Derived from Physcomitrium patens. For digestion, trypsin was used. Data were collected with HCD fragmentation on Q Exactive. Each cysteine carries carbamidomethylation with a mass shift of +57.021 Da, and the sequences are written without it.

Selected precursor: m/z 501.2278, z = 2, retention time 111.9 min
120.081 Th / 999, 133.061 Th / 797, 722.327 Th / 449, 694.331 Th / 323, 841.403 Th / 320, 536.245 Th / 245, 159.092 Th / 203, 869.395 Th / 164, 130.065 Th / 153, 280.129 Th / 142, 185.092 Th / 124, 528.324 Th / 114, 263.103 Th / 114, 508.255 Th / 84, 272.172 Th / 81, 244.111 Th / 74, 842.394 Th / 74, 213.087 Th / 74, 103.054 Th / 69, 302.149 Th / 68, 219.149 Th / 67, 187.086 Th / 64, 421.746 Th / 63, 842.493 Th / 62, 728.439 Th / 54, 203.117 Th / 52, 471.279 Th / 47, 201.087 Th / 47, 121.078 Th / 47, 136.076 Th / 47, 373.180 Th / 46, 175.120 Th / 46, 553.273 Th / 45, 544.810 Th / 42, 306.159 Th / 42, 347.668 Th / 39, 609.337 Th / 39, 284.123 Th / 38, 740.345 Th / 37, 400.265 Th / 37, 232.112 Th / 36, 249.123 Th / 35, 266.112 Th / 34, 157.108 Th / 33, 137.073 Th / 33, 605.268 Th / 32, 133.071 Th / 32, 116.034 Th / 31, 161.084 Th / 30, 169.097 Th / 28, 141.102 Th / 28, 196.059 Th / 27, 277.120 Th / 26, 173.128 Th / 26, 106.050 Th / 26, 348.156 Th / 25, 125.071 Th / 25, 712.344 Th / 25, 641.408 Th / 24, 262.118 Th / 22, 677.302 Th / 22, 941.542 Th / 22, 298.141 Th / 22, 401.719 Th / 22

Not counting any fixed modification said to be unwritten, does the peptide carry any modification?
No, none to report.

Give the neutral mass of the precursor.
The value is 1000.441 Da, the product of (m/z − 1.00728) and 2.

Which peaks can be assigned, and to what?
y1 +N = 133.061, y2 +F = 280.129, b3 +RES = 373.180, b4 +Y = 536.245, b5 +W = 722.327, b6 +F = 869.395, y1-NH3 = 116.034, y2-H2O = 262.118, y2-NH3 = 263.103, a4 = 508.255, a5 = 694.331, a6 = 841.403, Imm-F = 120.081, Imm-Y = 136.076, Imm-W = 159.092

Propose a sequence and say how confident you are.
RESYWFN
Estimated probability: 85%

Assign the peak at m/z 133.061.
m/z 133.061 is assigned as y1, that is, the last residue (N), charge 1+.

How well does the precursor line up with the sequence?
Error +0.8 ppm vs. calculated m/z 501.2274.